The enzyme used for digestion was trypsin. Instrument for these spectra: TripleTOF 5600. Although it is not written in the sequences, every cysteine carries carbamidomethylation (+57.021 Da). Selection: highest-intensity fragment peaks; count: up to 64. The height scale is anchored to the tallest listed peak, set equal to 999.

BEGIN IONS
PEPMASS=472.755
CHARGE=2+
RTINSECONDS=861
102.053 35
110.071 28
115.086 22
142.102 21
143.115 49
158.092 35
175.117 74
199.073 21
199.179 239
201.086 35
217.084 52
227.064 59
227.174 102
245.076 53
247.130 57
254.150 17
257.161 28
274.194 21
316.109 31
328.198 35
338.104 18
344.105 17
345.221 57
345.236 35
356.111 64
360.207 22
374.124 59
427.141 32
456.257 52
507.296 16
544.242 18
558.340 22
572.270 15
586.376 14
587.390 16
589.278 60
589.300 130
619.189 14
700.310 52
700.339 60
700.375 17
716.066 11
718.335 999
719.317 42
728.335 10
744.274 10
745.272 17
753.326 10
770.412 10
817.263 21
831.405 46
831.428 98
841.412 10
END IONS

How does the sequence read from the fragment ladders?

The precursor's neutral mass is 943.495 Da, given m/z 472.755 and charge 2+.

From the C-terminus, the y series, with water plus one proton (19.018) as its origin:
y1 175.117: +156.099 = R
y2 274.194: +99.077 = V
y3 345.221: +71.027 = A
y5 589.300: +244.079 = a gap, perhaps D + E, or M(+15.99) + P
y6 718.335: +129.035 = E
y7 831.428: +113.093 = L/I
Remainder from the last y ion to MH+: 113.07 = L/I

These steps get as far as LLE(244.079 Da)AVR, leaving the gaps open. L is written for L/I.

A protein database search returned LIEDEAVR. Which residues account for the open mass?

- DE: calculated 244.070, observed 244.079
The peptide's calculated mass is 943.497 Da.

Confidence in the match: 99%
Identified fragments:
  102.053 immonium E
  158.092 y1-NH3
  175.117 y1
  199.179 a2
  201.086 internal EA
  217.084 internal ED-CO
  227.064 internal ED-H2O
  227.174 b2
  245.076 internal ED
  257.161 y2-NH3
  274.194 y2
  316.109 internal DEA
  328.198 y3-NH3
  345.221 y3
  356.111 internal EDE-H2O
  374.124 internal EDE
  456.257 y4-H2O
  572.270 y5-NH3
  589.300 y5
  700.339 y6-H2O
  718.335 y6
  770.412 b7
  831.428 y7